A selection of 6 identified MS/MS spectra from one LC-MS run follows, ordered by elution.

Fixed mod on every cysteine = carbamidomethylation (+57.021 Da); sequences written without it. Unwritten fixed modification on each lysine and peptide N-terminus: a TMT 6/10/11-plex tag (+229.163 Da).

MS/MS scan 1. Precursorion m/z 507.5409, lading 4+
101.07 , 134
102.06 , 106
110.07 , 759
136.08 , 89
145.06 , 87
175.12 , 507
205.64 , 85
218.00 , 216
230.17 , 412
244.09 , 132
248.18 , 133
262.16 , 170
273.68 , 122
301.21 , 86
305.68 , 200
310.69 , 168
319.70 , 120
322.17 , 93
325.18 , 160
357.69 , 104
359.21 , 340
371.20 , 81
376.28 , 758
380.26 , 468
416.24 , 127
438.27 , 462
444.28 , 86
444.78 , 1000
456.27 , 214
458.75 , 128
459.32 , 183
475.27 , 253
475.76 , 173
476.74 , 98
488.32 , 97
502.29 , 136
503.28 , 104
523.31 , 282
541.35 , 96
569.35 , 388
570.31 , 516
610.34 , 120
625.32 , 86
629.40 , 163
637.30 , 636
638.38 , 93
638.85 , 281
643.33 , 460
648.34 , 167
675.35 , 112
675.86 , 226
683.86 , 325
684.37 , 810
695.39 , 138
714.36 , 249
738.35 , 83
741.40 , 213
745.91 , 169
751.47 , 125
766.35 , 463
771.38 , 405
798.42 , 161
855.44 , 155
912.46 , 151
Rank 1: AHVTLHPRPEGDVTLR
Chance of being right: 99%
PTMs: only the fixed ones
Formula: C86[13C]4H148N27[15N]O25
Error: +3.4 ppm
Explained peaks: {"175.12": "y1", "488.32": "y4", "570.31": "y10 2+", "638.85": "y11 2+", "695.39": "y12 2+", "745.91": "y13 2+", "301.21": "b1", "438.27": "b2", "638.38": "b4", "319.70": "b4 2+", "751.47": "b5", "310.69": "b4-H2O 2+", "503.28": "precursor-NH3 4+", "102.06": "imm. E", "110.07": "imm. H", "230.17": "whole tag"}

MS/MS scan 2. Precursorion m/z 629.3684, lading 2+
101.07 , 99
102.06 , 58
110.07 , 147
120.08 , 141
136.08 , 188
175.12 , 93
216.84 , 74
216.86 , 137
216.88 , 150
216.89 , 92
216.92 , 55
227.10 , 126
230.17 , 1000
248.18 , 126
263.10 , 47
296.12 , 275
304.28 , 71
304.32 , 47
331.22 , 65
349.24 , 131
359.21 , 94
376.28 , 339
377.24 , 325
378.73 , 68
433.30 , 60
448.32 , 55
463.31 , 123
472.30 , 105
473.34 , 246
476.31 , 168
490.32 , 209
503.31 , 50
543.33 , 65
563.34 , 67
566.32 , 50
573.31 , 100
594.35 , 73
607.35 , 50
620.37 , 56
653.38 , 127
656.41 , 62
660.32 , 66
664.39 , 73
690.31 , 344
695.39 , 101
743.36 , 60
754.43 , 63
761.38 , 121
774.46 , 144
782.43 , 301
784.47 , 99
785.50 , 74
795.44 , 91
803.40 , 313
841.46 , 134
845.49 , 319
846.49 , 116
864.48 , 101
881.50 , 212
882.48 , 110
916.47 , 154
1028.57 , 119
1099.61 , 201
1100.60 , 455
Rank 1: FVSTMSK
Chance of being right: 99%
PTMs: only the fixed ones
Formula: C51[13C]8H98N10[15N]2O15S
Error: +1.4 ppm
Explained peaks: {"376.28": "y1", "463.31": "y2", "594.35": "y3", "695.39": "y4", "782.43": "y5", "881.50": "y6", "377.24": "b1", "476.31": "b2", "563.34": "b3", "664.39": "b4", "864.48": "y6-NH3", "349.24": "a1", "448.32": "a2", "120.08": "imm. F", "230.17": "whole tag"}

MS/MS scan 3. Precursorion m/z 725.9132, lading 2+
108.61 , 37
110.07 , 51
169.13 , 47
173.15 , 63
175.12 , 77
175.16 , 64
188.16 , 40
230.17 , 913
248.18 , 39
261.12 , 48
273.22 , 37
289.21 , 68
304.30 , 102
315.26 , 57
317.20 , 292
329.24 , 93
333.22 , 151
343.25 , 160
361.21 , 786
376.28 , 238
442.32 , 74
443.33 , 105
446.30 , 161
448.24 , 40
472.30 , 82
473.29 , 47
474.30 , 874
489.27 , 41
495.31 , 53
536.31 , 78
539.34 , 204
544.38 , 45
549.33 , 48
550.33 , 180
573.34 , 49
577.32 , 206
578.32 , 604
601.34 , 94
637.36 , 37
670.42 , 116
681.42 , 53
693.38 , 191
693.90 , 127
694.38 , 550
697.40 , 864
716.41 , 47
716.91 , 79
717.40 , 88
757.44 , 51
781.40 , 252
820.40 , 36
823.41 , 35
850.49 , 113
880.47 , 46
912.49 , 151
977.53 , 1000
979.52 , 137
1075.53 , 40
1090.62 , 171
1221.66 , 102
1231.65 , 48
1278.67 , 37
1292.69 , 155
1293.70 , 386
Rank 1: MLPVSGTCK
Chance of being right: 99%
PTMs: only the fixed ones
Formula: C57[13C]8H113N13[15N]2O17S2
Error: +2.0 ppm
Explained peaks: {"376.28": "y1", "536.31": "y2", "637.36": "y3", "694.38": "y4", "781.40": "y5", "880.47": "y6", "977.53": "y7", "489.27": "y7 2+", "1090.62": "y8", "361.21": "b1", "474.30": "b2", "670.42": "b4", "757.44": "b5", "1075.53": "b8", "333.22": "a1", "446.30": "a2", "716.91": "precursor-H2O 2+", "717.40": "precursor-NH3 2+", "230.17": "whole tag"}

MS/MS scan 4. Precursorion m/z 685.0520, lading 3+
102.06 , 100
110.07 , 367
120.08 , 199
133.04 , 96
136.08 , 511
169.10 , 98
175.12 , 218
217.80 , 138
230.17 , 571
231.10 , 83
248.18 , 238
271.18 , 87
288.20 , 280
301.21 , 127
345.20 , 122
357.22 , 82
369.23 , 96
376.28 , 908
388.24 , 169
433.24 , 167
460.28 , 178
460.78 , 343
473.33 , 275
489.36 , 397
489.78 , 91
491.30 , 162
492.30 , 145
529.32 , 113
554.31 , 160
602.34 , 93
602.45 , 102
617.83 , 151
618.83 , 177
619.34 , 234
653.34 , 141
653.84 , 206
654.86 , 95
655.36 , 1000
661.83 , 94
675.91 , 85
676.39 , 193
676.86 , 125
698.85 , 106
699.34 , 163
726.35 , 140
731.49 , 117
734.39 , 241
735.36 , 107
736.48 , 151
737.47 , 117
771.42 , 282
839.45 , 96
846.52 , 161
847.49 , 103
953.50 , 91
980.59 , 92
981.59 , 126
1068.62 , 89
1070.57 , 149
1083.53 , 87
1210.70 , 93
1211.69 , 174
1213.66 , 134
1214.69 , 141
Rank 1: ANLQDIGEHDELLK
Chance of being right: 99%
PTMs: only the fixed ones
Formula: C84[13C]8H151N21[15N]2O29
Error: +4.1 ppm
Explained peaks: {"376.28": "y1", "489.36": "y2", "602.45": "y3", "731.49": "y4", "846.52": "y5", "492.30": "y6 2+", "301.21": "b1", "771.42": "b5", "1070.57": "b8", "661.83": "b10 2+", "726.35": "b11 2+", "839.45": "b13 2+", "102.06": "imm. E", "110.07": "imm. H", "230.17": "whole tag"}

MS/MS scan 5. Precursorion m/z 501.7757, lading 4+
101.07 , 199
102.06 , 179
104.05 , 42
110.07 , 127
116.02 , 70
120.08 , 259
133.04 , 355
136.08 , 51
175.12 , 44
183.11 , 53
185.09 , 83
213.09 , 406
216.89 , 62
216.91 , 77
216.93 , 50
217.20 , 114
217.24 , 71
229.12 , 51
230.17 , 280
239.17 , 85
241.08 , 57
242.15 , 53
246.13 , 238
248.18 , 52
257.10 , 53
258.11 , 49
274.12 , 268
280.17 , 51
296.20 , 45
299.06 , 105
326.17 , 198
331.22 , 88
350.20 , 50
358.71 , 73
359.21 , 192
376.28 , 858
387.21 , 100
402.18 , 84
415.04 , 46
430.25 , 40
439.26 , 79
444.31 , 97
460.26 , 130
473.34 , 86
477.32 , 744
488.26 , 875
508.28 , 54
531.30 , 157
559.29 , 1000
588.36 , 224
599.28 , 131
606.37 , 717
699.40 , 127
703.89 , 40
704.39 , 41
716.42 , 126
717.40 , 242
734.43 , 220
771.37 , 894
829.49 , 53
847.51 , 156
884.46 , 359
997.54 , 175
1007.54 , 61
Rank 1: EEAPDILCLQETK
Chance of being right: 99%
PTMs: only the fixed ones
Formula: C81[13C]8H148N18[15N]2O29S
Error: +4.3 ppm
Explained peaks: {"376.28": "y1", "477.32": "y2", "239.17": "y2 2+", "606.37": "y3", "734.43": "y4", "847.51": "y5", "1007.54": "y6", "359.21": "b1", "488.26": "b2", "559.29": "b3", "771.37": "b5", "884.46": "b6", "997.54": "b7", "588.36": "y3-H2O", "716.42": "y4-H2O", "717.40": "y4-NH3", "358.71": "y4-H2O 2+", "331.22": "a1", "460.26": "a2", "531.30": "a3", "185.09": "internal-PD-CO", "213.09": "internal-PD", "229.12": "internal-DI", "242.15": "internal-LQ", "246.13": "internal-LC-CO", "258.11": "internal-QE", "274.12": "internal-LC", "326.17": "internal-PDI", "387.21": "internal-ILC", "402.18": "internal-CLQ", "439.26": "internal-PDIL", "599.28": "internal-PDILC", "101.07": "imm. Q", "102.06": "imm. E", "133.04": "imm. C(cam)", "230.17": "whole tag"}

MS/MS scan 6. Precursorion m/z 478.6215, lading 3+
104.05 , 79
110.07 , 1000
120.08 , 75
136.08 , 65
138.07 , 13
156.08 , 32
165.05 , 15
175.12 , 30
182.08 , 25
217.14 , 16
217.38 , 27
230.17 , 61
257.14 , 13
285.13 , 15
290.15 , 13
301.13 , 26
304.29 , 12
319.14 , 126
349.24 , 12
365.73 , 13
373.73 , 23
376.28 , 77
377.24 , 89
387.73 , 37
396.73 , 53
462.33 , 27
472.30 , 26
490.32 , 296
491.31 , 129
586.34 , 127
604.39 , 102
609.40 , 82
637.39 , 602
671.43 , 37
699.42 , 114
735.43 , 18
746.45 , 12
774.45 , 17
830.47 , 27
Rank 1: LENLMLDK
Chance of being right: 99%
PTMs: only the fixed ones
Formula: C58[13C]8H114N12[15N]2O18S
Error: +4.3 ppm
Explained peaks: {"376.28": "y1", "604.39": "y3", "735.43": "y4", "472.30": "b2", "586.34": "b3", "699.42": "b4", "830.47": "b5", "671.43": "a4", "104.05": "imm. M", "230.17": "whole tag"}

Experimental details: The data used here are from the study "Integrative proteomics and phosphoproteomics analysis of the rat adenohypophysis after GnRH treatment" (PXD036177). Sample: Rattus norvegicus. Conditions of this sample: material: adenohypophysis; multiplexed conditions: negative control and GnRH (gonadorelin) treated. The sample was digested using trypsin. Acquired on Q Exactive HF with HCD.